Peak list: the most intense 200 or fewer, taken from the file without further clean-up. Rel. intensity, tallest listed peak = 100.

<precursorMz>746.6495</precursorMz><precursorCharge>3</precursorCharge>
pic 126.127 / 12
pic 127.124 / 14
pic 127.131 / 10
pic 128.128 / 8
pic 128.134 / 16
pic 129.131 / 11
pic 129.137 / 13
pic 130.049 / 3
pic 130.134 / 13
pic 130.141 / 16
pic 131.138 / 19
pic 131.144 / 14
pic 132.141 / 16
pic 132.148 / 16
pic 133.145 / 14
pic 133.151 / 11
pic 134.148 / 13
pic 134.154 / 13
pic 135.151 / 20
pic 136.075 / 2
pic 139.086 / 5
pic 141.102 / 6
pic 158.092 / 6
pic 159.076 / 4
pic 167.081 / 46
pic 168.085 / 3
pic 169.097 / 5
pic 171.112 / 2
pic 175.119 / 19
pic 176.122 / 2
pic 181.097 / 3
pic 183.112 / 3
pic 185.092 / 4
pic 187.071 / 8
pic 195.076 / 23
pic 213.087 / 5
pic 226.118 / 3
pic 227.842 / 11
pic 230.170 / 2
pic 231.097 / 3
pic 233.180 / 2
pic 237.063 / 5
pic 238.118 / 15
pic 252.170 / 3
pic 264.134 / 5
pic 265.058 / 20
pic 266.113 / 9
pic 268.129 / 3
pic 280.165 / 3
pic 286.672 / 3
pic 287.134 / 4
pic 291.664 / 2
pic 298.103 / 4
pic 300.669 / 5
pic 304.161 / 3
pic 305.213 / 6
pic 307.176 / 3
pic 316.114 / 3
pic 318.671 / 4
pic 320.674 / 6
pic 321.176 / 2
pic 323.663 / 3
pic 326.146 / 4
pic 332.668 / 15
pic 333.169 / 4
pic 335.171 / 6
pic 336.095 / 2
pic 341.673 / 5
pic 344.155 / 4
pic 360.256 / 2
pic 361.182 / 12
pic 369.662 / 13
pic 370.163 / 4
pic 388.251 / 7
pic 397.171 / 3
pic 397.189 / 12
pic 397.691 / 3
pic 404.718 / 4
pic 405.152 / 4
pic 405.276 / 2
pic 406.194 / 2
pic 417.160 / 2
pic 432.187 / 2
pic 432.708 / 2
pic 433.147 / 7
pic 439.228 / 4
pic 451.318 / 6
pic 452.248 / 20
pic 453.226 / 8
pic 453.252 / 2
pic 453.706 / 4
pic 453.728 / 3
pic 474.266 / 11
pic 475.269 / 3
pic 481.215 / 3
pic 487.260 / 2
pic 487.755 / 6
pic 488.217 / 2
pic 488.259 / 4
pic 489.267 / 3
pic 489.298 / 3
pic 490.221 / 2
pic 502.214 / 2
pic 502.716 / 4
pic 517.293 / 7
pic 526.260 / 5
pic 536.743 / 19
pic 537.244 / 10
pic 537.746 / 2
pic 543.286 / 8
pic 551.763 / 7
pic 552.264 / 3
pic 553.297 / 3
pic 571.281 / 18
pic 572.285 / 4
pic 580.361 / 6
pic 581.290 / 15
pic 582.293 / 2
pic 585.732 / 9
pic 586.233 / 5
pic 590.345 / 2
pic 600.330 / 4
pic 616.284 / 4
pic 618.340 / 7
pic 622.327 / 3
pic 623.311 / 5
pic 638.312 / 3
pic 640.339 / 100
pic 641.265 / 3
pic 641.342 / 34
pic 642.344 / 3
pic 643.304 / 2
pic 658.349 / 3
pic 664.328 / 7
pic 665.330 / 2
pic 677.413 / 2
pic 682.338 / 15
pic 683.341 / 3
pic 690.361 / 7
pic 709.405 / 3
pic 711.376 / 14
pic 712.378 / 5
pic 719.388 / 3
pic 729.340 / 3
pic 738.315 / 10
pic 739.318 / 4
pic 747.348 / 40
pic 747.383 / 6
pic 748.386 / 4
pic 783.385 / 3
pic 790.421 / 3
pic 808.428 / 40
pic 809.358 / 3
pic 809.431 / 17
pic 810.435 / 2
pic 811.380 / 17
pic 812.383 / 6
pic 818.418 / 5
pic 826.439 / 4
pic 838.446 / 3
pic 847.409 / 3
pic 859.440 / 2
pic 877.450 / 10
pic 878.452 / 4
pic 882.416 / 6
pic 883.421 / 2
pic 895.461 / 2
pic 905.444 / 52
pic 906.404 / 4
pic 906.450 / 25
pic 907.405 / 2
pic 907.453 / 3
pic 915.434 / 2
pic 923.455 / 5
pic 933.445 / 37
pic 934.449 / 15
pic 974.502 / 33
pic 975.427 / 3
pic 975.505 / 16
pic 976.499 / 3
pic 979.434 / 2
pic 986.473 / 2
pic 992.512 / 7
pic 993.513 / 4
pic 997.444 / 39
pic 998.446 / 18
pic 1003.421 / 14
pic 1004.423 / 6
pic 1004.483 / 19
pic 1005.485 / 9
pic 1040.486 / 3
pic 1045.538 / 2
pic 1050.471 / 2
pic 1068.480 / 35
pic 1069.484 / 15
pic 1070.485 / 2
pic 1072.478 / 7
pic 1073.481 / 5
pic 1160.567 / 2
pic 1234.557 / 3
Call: [TMTpro]-M[Oxidation]ETEADAPS[Phospho]PAPS[Phospho]LGER
Est. probability: 0.99
Mods: a TMTpro tag on the N-terminus, oxidation on M1, phosphorylation on S9 and phosphorylation on S13
Calculated monoisotopic mass: 2236.9285 Da
Mass error: -0.8 ppm
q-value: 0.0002
Protein: Chromodomain-helicase-DNA-binding protein 3 (CHD3, Q12873)
Residues: 1593-1609
Order not fixed by the main ion series: P8-S9
Ion assignments: y6-H3PO4+ 640.339, y8-H3PO4+ 808.428, b6+ 997.444, b6-CH4SO+ 933.445, b7+ 1068.480, y6-H3PO4+ M+1 641.342, tag reporter 135.151, internal-PS[Phospho] 265.058, b1+ 452.248, y1+ 175.119, b7-CH4SO+ 1004.483, y10-H3PO4++ 536.743, tag reporter 131.138, b6+ M+1 998.446, b4+ 811.380, y8-H3PO4+ M+1 809.431, tag reporter 130.141, tag reporter 132.148, tag reporter 128.134, tag reporter 132.141, b2+ 581.290, b3+ 682.338, b7+ M+1 1069.484, b6-CH4SO+ M+1 934.449, tag reporter 133.145, y7-H3PO4+ 711.376, tag reporter 127.124, tag reporter 131.144, y6++ 369.662, tag reporter 134.148, tag reporter 130.134, tag reporter 134.154, tag reporter 129.137, y3+ 361.182, tag reporter 126.127, tag reporter 129.131, tag reporter 133.151, y4+ 474.266, tag reporter 127.131, y6+ 738.315, y10-H3PO4++ M+1 537.244, y10++ 585.732, b7-CH4SO+ M+1 1005.485, tag reporter 128.128, internal-AD 187.071, y5-H3PO4+ 543.286, y10-H3PO4+ 1072.478, b3-CH4SO+ 618.340, internal-APS[Phospho]P 433.147, b2-CH4SO+ 517.293, b3-H2O+ 664.328, intact tag 305.213, internal-AP-CO 141.102, b4+ M+1 812.383, b4-CH4SO+ 747.383, y6-H3PO4++ 320.674, y1-NH3+ 158.092, b5+ 882.416, internal-AP 169.097, y10-H3PO4+ M+1 1073.481, y10++ M+1 586.233, b5-CH4SO+ 818.418, internal-ET-H2O 213.087, y7-H3PO4+ M+1 712.378, internal-PS[Phospho]-CO 237.063, y6++ M+1 370.163, y8++ 453.706, y6+ M+1 739.318, y2-NH3+ 287.134, y8-H3PO4++ 404.718, y8+ 906.404, y3-NH3+ 344.155, b4-CH4SO+ M+1 748.386, internal-AD-CO 159.076, internal-EAD-H2O 298.103, a4+ 783.385, internal-ET 231.097, b9-H3PO4+ 1234.557, y9-H3PO4+ 975.427, internal-EAD 316.114, b3+ M+1 683.341, a2+ 553.297, y7+ 809.358, y5+ 641.265, y3++ 181.097, y6-H3PO4+ M+2 642.344, y4+ M+1 475.269, y2+ 304.161, a7+ 1040.486, b5+ M+1 883.421, b7+ M+2 1070.485, internal-APS[Phospho] 336.095, b7-H2O+ 1050.471, y9-H3PO4++ 488.217, b2+ M+1 582.293, y10-H3PO4++ M+2 537.746, b1+ M+1 453.252, b3-H2O+ M+1 665.330, y1+ M+1 176.122, b6-H2O+ 979.434, y8-H3PO4+ M+2 810.435, internal-TEAD 417.160, internal-LG 171.112, y8+ M+1 907.405, y6-H3PO4++ M+1 321.176

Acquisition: The biological source of the sample is Homo sapiens. Conditions of this sample: method: TMTpro 18-plex, Orbitrap HCD MS2. Digestion enzyme: trypsin. Peptides were fragmented with HCD.